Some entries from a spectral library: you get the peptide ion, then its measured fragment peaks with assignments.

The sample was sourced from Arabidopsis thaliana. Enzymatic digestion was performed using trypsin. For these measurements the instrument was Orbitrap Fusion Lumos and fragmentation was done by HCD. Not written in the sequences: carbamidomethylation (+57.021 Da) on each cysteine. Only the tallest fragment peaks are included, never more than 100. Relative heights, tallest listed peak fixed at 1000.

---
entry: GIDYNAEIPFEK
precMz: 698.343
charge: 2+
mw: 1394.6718
mz: [113.121, 113.304, 126.128, 126.495, 136.076, 138.769, 142.912, 143.118, 149.046, 171.113, 175.120, 182.967, 186.671, 207.066, 217.134, 220.553, 225.044, 239.096, 240.133, 244.284, 245.132, 248.515, 251.103, 258.146, 276.155, 286.142, 287.057, 295.104, 299.063, 315.133, 370.801, 374.173, 423.226, 441.626, 485.284, 486.289, 520.279, 588.762, 593.220, 617.086, 633.357, 665.864, 776.403, 833.447, 947.490]
i: [31, 35, 113, 33, 178, 39, 41, 419, 48, 182, 44, 48, 43, 142, 65, 46, 74, 124, 52, 46, 72, 43, 202, 76, 101, 224, 62, 50, 78, 68, 55, 142, 94, 55, 74, 81, 1000, 67, 61, 61, 114, 65, 62, 112, 67]
annotation: [null, null, null, null, "Imm-Y", null, null, "a2", null, "b2", null, null, null, null, "int PF-CO", null, null, null, null, null, "int PF", null, null, "a3", "y2", "b3", null, null, null, "int NAE", null, "int PFE", "y3", null, null, null, "y4", null, null, null, "y5", null, null, "y7", "y8"]
Certainty: firm, 99%